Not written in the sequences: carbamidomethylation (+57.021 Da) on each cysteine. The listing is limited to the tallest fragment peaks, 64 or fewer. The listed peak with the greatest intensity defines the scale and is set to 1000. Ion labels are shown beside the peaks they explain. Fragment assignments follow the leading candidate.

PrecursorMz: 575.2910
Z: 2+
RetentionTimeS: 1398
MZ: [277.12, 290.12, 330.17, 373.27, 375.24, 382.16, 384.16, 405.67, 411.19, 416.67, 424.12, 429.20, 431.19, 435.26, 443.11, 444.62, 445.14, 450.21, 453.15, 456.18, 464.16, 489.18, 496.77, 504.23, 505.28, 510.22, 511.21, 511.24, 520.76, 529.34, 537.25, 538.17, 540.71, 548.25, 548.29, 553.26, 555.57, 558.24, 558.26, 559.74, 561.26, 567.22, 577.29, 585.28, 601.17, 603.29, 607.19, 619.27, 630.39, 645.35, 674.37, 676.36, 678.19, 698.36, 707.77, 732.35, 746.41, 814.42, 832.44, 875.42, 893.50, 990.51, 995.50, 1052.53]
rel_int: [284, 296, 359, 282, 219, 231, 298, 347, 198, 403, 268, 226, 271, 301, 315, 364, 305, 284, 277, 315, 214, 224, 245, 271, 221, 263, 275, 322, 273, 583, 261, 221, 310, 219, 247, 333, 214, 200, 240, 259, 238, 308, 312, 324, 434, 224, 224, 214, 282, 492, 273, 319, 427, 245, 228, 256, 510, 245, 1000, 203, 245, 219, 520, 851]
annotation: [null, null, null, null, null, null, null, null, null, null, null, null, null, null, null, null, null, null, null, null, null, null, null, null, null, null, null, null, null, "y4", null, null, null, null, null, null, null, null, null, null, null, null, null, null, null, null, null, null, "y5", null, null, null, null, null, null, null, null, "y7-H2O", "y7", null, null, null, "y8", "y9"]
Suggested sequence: PGYSDTLLQR - 0.99
Mods: none
Elemental formula: C50H80N14O17
Error: -13.2 ppm
Intensity explained: 18%

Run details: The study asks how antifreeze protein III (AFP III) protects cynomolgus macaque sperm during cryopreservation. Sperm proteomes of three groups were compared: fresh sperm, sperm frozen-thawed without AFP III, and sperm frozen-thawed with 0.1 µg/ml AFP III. Protein digestion was performed with trypsin. Mass spectrometer used: timsTOF Pro.